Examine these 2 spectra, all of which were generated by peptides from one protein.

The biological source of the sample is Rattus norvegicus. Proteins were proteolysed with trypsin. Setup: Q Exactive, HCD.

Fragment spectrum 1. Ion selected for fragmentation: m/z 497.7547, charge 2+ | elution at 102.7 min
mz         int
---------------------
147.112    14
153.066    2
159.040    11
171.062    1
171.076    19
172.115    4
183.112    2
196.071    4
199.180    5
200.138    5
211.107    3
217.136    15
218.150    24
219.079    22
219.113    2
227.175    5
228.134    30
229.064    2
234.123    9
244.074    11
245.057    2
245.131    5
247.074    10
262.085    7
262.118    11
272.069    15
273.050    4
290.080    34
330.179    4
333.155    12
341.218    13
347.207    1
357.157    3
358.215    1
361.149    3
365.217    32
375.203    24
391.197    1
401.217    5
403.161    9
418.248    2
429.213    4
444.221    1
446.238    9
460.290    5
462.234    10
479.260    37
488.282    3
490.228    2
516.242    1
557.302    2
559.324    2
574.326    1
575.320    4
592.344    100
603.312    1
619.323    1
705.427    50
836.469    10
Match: (+43.01)-DMILNFAK - 90%
Peaks accounted for:
| m/z | ion |
|---|---|
| 592.344 | y5 |
| 705.427 | y6 |
| 479.260 | y4 |
| 290.080 | b2 |
| 365.217 | y3 |
| 228.134 | internal LN |
| 218.150 | y2 |
| 375.203 | internal LNF |
| 217.136 | internal MI-CO |
| 272.069 | b2-H2O |
| 147.112 | y1 |
| 341.218 | internal ILN |
| 333.155 | internal NFA |
| 159.040 | b1 |
| 262.118 | internal NF |
| 836.469 | y7 |
| 462.234 | y4-NH3 |
| 446.238 | internal LNFA |
| 234.123 | internal NF-CO |
| 403.161 | b3 |
| 262.085 | a2 |
| 227.175 | internal IL |
| 245.131 | internal MI |
| 199.180 | internal IL-CO |
| 200.138 | y2-H2O |
| 575.320 | y5-NH3 |
| 488.282 | internal ILNF |
| 219.113 | internal FA |
| 347.207 | y3-H2O |
| 516.242 | b4 |
| 358.215 | internal MIL |

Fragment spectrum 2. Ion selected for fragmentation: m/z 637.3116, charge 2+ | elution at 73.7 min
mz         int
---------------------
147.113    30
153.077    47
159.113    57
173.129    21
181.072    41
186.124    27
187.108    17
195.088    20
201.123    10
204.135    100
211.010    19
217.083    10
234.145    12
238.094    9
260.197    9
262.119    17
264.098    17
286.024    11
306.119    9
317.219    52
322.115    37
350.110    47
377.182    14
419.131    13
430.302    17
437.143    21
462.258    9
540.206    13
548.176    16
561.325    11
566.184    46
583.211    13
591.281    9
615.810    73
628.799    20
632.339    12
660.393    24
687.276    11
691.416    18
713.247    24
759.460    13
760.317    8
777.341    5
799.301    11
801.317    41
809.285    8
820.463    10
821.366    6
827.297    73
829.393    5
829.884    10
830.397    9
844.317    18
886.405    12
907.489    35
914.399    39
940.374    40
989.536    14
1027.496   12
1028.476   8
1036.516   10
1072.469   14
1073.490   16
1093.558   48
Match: (+43.01)-HGESEFNLLGK - 90%
Peaks accounted for:
| m/z | ion |
|---|---|
| 204.135 | y2 |
| 827.297 | b7-NH3 |
| 317.219 | y3 |
| 1093.558 | y10 |
| 153.077 | a1 |
| 181.072 | b1 |
| 940.374 | b8-NH3 |
| 907.489 | y8 |
| 147.113 | y1 |
| 186.124 | y2-H2O |
| 628.799 | precursor-NH3^2+ |
| 691.416 | y6 |
| 844.317 | b7 |
| 430.302 | y4 |
| 262.119 | internal FN |
| 187.108 | y2-NH3 |
| 583.211 | b5 |
| 217.083 | internal ES |
| 820.463 | y7 |
| 238.094 | b2 |

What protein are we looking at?
6-phosphofructo-2-kinase/fructose-2,6-bisphosphatase 2 (Pfkfb2, Q9JJH5).

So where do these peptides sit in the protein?
DMILNFAK (141-148), HGESEFNLLGK (260-270).

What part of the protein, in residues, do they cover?
The peptides include 19 of the 557 residues of the protein (3%).